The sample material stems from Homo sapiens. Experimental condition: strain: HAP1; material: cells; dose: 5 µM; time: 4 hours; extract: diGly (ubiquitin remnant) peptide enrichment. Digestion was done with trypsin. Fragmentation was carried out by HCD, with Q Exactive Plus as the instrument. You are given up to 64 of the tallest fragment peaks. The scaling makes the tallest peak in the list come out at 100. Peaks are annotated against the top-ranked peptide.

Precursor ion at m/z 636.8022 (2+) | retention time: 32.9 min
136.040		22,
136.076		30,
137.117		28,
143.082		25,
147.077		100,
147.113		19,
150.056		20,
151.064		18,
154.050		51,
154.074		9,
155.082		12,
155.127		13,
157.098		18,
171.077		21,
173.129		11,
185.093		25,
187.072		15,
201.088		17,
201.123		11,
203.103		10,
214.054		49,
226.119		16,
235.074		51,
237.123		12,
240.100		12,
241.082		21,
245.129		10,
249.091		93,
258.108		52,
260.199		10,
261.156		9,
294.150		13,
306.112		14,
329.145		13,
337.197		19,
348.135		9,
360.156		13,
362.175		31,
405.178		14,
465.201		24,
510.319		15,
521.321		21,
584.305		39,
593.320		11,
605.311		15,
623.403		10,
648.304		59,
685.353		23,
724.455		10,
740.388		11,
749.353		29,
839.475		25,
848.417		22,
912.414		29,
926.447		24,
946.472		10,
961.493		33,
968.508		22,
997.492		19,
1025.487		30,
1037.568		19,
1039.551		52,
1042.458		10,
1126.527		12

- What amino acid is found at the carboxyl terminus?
  The residue is glutamine (Q).

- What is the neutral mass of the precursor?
  The neutral mass is 1271.590 Da, from (m/z − 1.00728) × 2.

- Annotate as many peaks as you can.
    147.077 y1
  593.320 b5
  740.388 b6
  926.447 b8
  997.492 b9
  1126.527 b10
  258.108 y2-H2O
  329.145 y3-H2O
  362.175 b6-NH3++

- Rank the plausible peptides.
  K[+8.0142]QNDVFGEAEQ, 0.99

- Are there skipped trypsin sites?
  No site was missed.

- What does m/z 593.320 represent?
  Peak m/z 593.320 -> b5: the first 5 residues (KQNDV), charge 1+.